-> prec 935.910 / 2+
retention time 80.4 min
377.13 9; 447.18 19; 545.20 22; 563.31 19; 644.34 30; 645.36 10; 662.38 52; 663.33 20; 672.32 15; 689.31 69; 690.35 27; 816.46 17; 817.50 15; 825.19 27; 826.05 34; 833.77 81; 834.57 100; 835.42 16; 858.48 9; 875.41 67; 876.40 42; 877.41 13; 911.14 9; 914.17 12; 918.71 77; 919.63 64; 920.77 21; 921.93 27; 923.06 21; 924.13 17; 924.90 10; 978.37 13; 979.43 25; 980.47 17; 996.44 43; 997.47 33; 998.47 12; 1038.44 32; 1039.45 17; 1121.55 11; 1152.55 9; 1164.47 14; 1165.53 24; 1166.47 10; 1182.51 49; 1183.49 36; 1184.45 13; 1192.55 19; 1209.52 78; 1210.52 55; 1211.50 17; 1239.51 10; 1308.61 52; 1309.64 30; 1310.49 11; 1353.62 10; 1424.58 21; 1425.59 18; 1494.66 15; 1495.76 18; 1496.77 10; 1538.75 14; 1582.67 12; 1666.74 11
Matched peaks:
447.18 y_3
689.31 y_6
875.41 y_7
1038.44 y_8
1152.55 y_9
1209.52 y_10
1308.61 y_11
1494.66 y_12
377.13 b_4
563.31 b_5
662.38 b_6
996.44 b_9
1182.51 b_10
1239.51 b_11
1353.62 b_12
1424.58 b_13
1538.75 b_14
1666.74 b_15
672.32 y_6-NH3
545.20 b_5-H2O
644.34 b_6-H2O
978.37 b_9-H2O
979.43 b_9-NH3
1164.47 b_10-H2O
1165.53 b_10-NH3
645.36 b_6-H2O+i
663.33 b_6+i
690.35 y_6+i
876.40 y_7+i
980.47 b_9-NH3+i
997.47 b_9+i
1039.45 y_8+i
1166.47 b_10-NH3+i
1183.49 b_10+i
1210.52 y_10+i
1309.64 y_11+i
1425.59 b_13+i
1495.76 y_12+i
Candidates:
1) SMASWVGNYWGNANQW (fairly high)
Mods: none
Elemental formula: C85H111N23O24S
Monoisotopic mass: 1869.7893 Da
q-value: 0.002
Order not fixed by the main ion series: S1-S4

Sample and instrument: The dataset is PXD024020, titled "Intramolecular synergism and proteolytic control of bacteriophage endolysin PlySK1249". Species in the dataset: Streptococcus agalactiae FSL S3-026 and Streptococcus dysgalactiae subsp. equisimilis SK1249. Cleaved with trypsin. Fragment tolerance: 0.5 m/z.